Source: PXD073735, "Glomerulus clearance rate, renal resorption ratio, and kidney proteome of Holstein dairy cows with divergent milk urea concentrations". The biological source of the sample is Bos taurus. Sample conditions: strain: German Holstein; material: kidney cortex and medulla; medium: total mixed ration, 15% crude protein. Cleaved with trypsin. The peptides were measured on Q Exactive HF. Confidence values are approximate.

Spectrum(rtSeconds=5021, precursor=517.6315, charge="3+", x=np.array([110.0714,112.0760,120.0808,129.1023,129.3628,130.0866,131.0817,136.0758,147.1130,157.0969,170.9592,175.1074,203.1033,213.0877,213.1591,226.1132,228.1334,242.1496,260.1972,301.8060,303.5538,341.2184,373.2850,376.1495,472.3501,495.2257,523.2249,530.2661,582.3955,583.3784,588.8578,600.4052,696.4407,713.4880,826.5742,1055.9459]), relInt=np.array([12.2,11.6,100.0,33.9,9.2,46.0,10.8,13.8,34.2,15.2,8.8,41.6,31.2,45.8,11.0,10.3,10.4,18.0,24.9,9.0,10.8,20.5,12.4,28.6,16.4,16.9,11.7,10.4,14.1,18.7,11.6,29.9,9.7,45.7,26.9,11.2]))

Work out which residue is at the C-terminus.
Lysine, written K.

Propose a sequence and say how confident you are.
TTPDYFLLQVLLK
ID confidence: near certain

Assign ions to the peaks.
120.0808: imm(F)
129.1023: y1-H2O
130.0866: y1-NH3
136.0758: imm(Y)
147.1130: y1
175.1074: a2
203.1033: b2
213.0877: int PD
213.1591: int VL
228.1334: int QV
242.1496: int LQ
260.1972: y2
341.2184: int LQV
373.2850: y3
376.1495: int PDY
472.3501: y4
583.3784: y5-NH3
600.4052: y5
713.4880: y6
826.5742: y7

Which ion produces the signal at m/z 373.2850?
m/z 373.2850 = y3; the last 3 residues (LLK), charge 1+.